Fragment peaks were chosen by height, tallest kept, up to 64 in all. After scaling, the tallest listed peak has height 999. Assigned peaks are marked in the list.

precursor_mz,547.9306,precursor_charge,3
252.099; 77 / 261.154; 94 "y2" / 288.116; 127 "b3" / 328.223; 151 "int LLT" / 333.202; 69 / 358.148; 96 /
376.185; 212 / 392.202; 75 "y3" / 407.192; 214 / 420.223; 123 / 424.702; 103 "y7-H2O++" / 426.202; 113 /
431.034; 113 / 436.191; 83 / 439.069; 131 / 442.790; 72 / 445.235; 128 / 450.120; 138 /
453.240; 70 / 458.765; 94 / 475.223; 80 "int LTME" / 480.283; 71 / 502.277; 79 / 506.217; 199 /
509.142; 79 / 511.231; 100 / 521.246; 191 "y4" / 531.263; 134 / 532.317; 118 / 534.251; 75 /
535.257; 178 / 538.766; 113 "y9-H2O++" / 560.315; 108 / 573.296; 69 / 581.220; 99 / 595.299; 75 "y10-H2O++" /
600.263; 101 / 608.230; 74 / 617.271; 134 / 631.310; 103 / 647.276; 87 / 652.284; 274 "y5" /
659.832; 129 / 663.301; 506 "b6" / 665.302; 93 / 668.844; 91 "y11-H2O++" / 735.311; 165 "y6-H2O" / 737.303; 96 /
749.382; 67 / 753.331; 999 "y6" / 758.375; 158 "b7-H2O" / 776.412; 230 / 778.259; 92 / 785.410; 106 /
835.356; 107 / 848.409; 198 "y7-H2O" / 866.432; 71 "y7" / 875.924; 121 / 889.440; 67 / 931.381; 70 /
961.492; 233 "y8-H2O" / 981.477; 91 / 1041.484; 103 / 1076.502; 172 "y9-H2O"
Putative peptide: ESAFIDLLTMEMNK (firm, 99%)
Modifications: none | Calculated monoisotopic mass: 1640.7790 Da | Cleavages seen: 8 of 13 | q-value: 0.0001 | Observed mass: 1640.770 Da | Residues the ladder does not order: E1-A3, F4-D6, N13-K14

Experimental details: The biological source of the sample is Flavobacterium johnsoniae. The digest was prepared with trypsin. What were the spectra measured on? timsTOF Pro.